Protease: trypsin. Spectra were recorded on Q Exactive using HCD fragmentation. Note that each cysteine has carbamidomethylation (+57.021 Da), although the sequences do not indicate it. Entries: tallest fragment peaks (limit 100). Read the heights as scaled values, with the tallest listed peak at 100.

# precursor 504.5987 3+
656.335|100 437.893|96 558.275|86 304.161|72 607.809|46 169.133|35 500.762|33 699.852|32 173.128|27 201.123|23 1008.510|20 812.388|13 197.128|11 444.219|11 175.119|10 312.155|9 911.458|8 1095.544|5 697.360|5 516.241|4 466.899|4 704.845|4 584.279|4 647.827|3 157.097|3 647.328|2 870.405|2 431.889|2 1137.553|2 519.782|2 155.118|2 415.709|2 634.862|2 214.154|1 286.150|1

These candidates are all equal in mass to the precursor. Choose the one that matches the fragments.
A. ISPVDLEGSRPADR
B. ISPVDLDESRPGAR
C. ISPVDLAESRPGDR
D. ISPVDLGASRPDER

The answer is ISPVDLGASRPDER, option D. Counting the matched b and y ions gives 8 for A, 8 for B, 8 for C and 11 for D.

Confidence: 0.99
What each peak is: 169.133 [internal-PV-CO], 173.128 [a2], 175.119 [y1], 197.128 [internal-PV], 201.123 [b2], 286.150 [y2-H2O], 304.161 [y2], 312.155 [internal-PVD], 415.709 [y7^2+], 437.893 [y12^3+], 444.219 [y8^2+], 500.762 [y9^2+], 516.241 [y4], 558.275 [y10^2+], 607.809 [y11^2+], 647.328 [y12-H2O^2+], 647.827 [y12-NH3^2+], 656.335 [y12^2+], 699.852 [y13^2+], 870.405 [y8-NH3]